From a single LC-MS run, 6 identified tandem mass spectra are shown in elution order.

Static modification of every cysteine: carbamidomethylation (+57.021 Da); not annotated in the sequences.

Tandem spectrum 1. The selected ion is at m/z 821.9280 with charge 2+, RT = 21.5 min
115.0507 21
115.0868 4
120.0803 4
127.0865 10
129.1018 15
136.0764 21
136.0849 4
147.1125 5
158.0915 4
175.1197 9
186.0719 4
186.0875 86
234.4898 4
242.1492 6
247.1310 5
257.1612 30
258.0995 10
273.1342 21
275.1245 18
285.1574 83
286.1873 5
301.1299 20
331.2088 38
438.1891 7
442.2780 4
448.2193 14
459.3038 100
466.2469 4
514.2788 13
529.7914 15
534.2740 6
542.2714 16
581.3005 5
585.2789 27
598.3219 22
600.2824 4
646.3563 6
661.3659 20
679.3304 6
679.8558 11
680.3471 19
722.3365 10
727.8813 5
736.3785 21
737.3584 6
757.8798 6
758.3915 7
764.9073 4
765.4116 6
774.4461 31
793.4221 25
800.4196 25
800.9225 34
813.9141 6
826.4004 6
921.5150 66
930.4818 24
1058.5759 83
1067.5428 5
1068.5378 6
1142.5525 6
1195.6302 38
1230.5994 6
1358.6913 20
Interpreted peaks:
m/z 147.1125: y1 +K
m/z 459.3038: y4 +GVR
m/z 661.3659: y6 +SD
m/z 774.4461: y7 +I
m/z 921.5150: y8 +F
m/z 1058.5759: y9 +H
m/z 529.7914: y9++
m/z 1195.6302: y10 +H
m/z 598.3219: y10++
m/z 1358.6913: y11 +Y
m/z 679.8558: y11++
m/z 764.9073: y13++ +AV
m/z 115.0507: b1 +(carb)-A
m/z 186.0875: b2 +A
m/z 285.1574: b3 +V
m/z 448.2193: b4 +Y
m/z 585.2789: b5 +H
m/z 722.3365: b6 +H
m/z 129.1018: y1-H2O
m/z 286.1873: y2-NH3
m/z 442.2780: y4-NH3
m/z 158.0915: a2
m/z 257.1612: a3
m/z 247.1310: int. HH-CO
m/z 273.1342: int. YH-CO
m/z 275.1245: int. HH
m/z 301.1299: int. YH
m/z 438.1891: int. YHH
m/z 120.0803: imm F
m/z 136.0764: imm Y
m/z 765.4116: y13++ iso1
Suggested sequence: (carb)-AAVYHHFISDGVRK
Certainty: 99%
Molecular formula: C74H111N23O20 | Monoisotopic mass: 1641.8376 Da | Explained intensity: 70% | Observed mass: 1641.841 Da | Order taken from the database: S9-D10, G11-R13

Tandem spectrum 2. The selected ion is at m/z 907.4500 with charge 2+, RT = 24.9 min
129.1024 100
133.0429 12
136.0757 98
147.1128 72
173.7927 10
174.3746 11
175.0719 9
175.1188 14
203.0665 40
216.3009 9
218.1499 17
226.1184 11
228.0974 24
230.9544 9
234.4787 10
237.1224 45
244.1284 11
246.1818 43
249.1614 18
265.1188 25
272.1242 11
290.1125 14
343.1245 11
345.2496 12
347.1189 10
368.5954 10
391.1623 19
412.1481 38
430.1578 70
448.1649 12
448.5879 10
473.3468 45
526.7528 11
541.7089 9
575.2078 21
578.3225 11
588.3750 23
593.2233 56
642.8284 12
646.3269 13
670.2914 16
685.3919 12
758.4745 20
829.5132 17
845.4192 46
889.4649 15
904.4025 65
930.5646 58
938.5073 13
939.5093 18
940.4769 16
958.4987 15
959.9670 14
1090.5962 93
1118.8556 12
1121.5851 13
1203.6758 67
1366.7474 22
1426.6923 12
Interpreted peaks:
m/z 147.1128: y1 +K
m/z 246.1818: y2 +V
m/z 345.2496: y3 +V
m/z 473.3468: y4 +K
m/z 588.3750: y5 +D
m/z 758.4745: y7 +GI
m/z 829.5132: y8 +A
m/z 930.5646: y9 +T
m/z 1090.5962: y10 +C
m/z 1203.6758: y11 +I
m/z 1366.7474: y12 +Y
m/z 203.0665: b2 +SD
m/z 347.1189: b4 +SG
m/z 448.1649: b5 +T
m/z 129.1024: y1-H2O
m/z 430.1578: b5-H2O
m/z 593.2233: b6-H2O
m/z 175.0719: a2
m/z 237.1224: int. TY-CO
m/z 244.1284: int. DK
m/z 265.1188: int. TY
m/z 133.0429: imm C(cam)
m/z 136.0757: imm Y
Suggested sequence: SDSGTYICTAGIDKVVK
Certainty: 99%
Molecular formula: C77H128N20O28S | Monoisotopic mass: 1812.8928 Da | Explained intensity: 62% | Observed mass: 1812.885 Da | Order taken from the database: S1-D2, S3-G4, G11-I12

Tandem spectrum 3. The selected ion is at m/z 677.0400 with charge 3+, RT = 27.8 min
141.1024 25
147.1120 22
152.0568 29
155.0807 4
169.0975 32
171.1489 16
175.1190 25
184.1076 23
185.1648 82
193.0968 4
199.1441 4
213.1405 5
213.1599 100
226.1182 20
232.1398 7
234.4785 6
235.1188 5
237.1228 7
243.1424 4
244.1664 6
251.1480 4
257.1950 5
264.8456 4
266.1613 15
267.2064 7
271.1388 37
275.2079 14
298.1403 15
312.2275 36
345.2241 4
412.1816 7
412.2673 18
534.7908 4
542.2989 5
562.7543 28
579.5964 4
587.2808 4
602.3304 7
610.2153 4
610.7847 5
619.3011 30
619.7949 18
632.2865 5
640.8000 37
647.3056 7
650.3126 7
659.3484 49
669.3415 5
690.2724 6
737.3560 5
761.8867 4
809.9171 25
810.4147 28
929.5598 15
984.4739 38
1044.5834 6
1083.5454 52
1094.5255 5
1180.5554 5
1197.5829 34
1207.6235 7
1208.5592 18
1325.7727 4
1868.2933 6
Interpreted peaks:
m/z 147.1120: y1 +K
m/z 275.2079: y2 +K
m/z 412.2673: y3 +H
m/z 929.5598: y7
m/z 1044.5834: y8 +D
m/z 809.9171: y13++
m/z 213.1599: b2 +VL
m/z 312.2275: b3 +V
m/z 257.1950: y2-H2O
m/z 1083.5454: b10-NH3
m/z 185.1648: a2
m/z 298.1403: int. PAE
m/z 412.1816: int. PAEN
m/z 690.2724: int. PAENYD
m/z 810.4147: y13++ iso1
Suggested sequence: VLVVPAENYDYQILHKK
Certainty: 99%
Molecular formula: C95H149N23O26 | Monoisotopic mass: 2028.1044 Da | Explained intensity: 40% | Observed mass: 2028.098 Da | Order taken from the database: V1-L2, P5-Y9, Y11-L14

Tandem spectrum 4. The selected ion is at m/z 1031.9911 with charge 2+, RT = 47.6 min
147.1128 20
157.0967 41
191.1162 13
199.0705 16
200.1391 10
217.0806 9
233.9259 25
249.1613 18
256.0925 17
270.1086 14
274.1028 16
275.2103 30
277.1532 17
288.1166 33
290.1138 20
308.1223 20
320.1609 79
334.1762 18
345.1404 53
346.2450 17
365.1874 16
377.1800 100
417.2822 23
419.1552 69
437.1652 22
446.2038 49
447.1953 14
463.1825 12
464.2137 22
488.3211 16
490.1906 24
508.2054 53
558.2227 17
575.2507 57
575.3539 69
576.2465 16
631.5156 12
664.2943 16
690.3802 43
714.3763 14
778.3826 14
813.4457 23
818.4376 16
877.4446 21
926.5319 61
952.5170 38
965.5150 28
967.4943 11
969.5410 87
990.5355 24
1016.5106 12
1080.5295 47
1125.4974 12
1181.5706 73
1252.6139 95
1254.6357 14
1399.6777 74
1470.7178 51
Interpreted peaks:
m/z 147.1128: y1 +K
m/z 275.2103: y2 +K
m/z 346.2450: y3 +A
m/z 417.2822: y4 +A
m/z 488.3211: y5 +A
m/z 575.3539: y6 +S
m/z 690.3802: y7 +D
m/z 818.4376: y8 +Q
m/z 965.5150: y9 +F
m/z 1080.5295: y10 +D
m/z 1181.5706: y11 +T
m/z 1252.6139: y12 +A
m/z 1399.6777: y13 +F
m/z 1470.7178: y14 +A
m/z 157.0967: b1 +(carb)-L
m/z 320.1609: b2 +Y
m/z 377.1800: b3 +G
m/z 464.2137: b4 +S
m/z 664.2943: b6 +EA
m/z 446.2038: b4-H2O
m/z 575.2507: b5-H2O
m/z 199.0705: int. SE-H2O
m/z 200.1391: int. AK
m/z 217.0806: int. SE
m/z 256.0925: int. GSE-H2O
m/z 270.1086: int. SEA-H2O
m/z 274.1028: int. GSE
m/z 288.1166: int. SEA
m/z 290.1138: int. YGS-H2O
m/z 308.1223: int. YGS
m/z 345.1404: int. GSEA
m/z 437.1652: int. YGSE
Suggested sequence: (carb)-LYGSEAFATDFQDSAAAKK
Certainty: 99%
Molecular formula: C91H135N23O32 | Monoisotopic mass: 2061.9643 Da | Explained intensity: 65% | Observed mass: 2061.968 Da | Order taken from the database: none

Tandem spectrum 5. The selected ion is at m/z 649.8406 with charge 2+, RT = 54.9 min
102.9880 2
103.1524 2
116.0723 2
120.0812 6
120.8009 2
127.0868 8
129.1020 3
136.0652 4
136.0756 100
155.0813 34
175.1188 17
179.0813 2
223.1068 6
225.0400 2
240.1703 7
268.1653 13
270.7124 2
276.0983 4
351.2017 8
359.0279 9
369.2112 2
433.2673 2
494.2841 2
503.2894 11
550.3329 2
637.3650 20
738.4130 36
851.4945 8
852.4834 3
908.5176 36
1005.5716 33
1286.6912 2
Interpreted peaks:
m/z 175.1188: y1 +R
m/z 550.3329: y4 +YLV
m/z 637.3650: y5 +S
m/z 738.4130: y6 +T
m/z 851.4945: y7 +L
m/z 908.5176: y8 +G
m/z 1005.5716: y9 +P
m/z 503.2894: y9++
m/z 494.2841: y9-H2O++
m/z 276.0983: b2-H2O
m/z 127.0868: int. PG-CO
m/z 155.0813: int. PG
m/z 268.1653: int. PGL
m/z 369.2112: int. PGLT
m/z 136.0756: imm Y
Suggested sequence: (carb)-SYPGLTSYLVR
Certainty: 99%
Molecular formula: C59H91N15O18 | Monoisotopic mass: 1297.6667 Da | Explained intensity: 84% | Observed mass: 1297.667 Da | Order taken from the database: S1-Y2, Y8-V10

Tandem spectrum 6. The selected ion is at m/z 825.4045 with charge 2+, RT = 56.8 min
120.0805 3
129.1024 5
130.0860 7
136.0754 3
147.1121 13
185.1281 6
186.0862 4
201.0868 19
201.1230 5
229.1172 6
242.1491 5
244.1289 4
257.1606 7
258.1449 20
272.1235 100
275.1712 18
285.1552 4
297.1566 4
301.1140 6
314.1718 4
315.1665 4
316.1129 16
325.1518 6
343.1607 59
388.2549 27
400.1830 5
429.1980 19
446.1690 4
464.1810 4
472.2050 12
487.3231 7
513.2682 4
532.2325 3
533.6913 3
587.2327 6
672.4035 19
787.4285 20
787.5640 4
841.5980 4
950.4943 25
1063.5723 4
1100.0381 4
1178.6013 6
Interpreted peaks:
m/z 147.1121: y1 +K
m/z 275.1712: y2 +Q
m/z 388.2549: y3 +L
m/z 487.3231: y4 +V
m/z 672.4035: y6 +GQ
m/z 787.4285: y7 +D
m/z 950.4943: y8 +Y
m/z 1063.5723: y9 +L
m/z 1178.6013: y10 +D
m/z 272.1235: b2 +(carb)-DL
m/z 343.1607: b3 +A
m/z 472.2050: b4 +E
m/z 587.2327: b5 +D
m/z 129.1024: y1-H2O
m/z 130.0860: y1-NH3
m/z 257.1606: y2-H2O
m/z 258.1449: y2-NH3
m/z 325.1518: b3-H2O
m/z 244.1289: a2
m/z 315.1665: a3
m/z 185.1281: int. LA
m/z 186.0862: int. GQ
m/z 201.0868: int. AE
m/z 201.1230: int. DL-CO
m/z 229.1172: int. DL
m/z 242.1491: int. LQ
m/z 285.1552: int. GQV
m/z 301.1140: int. DGQ
m/z 314.1718: int. LAE
m/z 316.1129: int. AED
m/z 400.1830: int. DGQV
m/z 429.1980: int. LAED
m/z 136.0754: imm Y
Suggested sequence: (carb)-DLAEDLYDGQVLQK
Certainty: 99%
Molecular formula: C71H112N18O27 | Monoisotopic mass: 1648.7944 Da | Explained intensity: 93% | Observed mass: 1648.794 Da | Order taken from the database: D1-L2, G9-Q10

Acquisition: In terms of species, the sample is from Homo sapiens. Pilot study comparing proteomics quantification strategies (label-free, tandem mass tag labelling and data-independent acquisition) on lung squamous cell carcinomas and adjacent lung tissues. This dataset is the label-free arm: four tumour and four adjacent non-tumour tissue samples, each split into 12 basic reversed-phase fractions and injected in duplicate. Recorded for this sample: material: lung tissue; clinical group: adjacent non-tumor lung; method: label-free LC-MS/MS, Q Exactive, basic reversed-phase fractionation; fraction: bRPLC fraction 04. Protein digestion was performed with trypsin. Acquired with HCD fragmentation.